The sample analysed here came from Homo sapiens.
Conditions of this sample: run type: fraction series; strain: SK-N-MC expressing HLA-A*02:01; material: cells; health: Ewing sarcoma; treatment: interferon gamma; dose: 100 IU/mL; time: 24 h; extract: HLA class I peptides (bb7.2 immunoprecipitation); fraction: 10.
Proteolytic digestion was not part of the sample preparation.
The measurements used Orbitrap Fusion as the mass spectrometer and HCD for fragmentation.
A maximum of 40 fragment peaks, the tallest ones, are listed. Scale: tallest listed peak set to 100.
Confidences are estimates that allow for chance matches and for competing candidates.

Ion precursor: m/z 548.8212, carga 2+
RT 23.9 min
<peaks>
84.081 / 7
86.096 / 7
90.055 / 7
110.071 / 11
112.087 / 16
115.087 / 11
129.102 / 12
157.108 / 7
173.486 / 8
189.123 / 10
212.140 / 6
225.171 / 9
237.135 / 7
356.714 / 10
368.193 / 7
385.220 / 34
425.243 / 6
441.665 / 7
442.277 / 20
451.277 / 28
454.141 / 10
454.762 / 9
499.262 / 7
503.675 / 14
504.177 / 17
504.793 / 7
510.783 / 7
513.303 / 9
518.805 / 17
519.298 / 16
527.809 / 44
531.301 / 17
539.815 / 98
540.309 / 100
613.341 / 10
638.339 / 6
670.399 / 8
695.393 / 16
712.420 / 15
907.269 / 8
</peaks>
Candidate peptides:
  RLDNRPRVA	99%
Modifications: none
Chemical formula: C45H81N19O13
Matched intensity: 55%
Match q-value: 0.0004
Observed mass: 1095.628 Da
Fragment annotation:
90.055 y1
189.123 y2
442.277 y4
712.420 y6
356.714 y6^2
385.220 b3
499.262 b4
454.762 b7^2
695.393 y6-NH3
368.193 b3-NH3
638.339 b5-NH3
539.815 parent-H2O^2
540.309 parent-NH3^2
86.096 immonium L/I
112.087 immonium R-NH3